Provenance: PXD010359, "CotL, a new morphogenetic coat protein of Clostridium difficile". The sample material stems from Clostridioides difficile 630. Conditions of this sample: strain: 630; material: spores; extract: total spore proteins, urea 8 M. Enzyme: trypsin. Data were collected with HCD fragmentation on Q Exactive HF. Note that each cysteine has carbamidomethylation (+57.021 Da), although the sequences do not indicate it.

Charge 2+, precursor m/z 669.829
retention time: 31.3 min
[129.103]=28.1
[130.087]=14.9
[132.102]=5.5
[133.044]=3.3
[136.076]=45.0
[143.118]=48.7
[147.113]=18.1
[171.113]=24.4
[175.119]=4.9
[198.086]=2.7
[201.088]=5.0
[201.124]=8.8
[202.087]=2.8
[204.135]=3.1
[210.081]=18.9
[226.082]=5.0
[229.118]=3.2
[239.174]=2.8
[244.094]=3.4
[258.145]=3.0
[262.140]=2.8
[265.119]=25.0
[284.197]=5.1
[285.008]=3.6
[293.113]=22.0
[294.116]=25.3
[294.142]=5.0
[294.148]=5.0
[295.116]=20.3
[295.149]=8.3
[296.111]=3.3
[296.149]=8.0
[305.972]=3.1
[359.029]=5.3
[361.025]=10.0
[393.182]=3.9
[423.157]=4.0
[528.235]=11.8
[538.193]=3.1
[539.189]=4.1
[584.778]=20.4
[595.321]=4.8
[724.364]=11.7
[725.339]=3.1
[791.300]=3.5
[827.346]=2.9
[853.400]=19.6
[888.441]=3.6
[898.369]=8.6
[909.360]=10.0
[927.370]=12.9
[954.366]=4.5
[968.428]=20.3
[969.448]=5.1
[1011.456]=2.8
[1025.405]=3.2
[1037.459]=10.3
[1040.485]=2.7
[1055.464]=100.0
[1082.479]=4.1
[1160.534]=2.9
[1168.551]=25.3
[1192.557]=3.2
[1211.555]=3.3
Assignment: GLISDEERYEK (near certain)
Mods: none; Calculated mass: 1337.6463 Da; Matched intensity: 65%; From protein: DNA-directed RNA polymerase subunit beta' (rpoC, Q18CF3); Protein positions: 662-672; Organism: Clostridioides difficile; Residues the ladder does not order: G1-L2, R8-E10
Assignments:
m/z 129.103: y(1)-H2O
m/z 130.087: y(1)-NH3
m/z 136.076: imm(Y)
m/z 143.118: a(2)
m/z 147.113: y(1)
m/z 171.113: b(2)
m/z 201.124: int IS
m/z 258.145: y(2)-H2O
m/z 265.119: int YE-CO
m/z 284.197: b(3)
m/z 293.113: int YE
m/z 528.235: y(8)++
m/z 584.778: y(9)++
m/z 595.321: y(4)
m/z 724.364: y(5)
m/z 853.400: y(6)
m/z 968.428: y(7)
m/z 1037.459: y(8)-H2O
m/z 1055.464: y(8)
m/z 1168.551: y(9)
m/z 1192.557: b(10)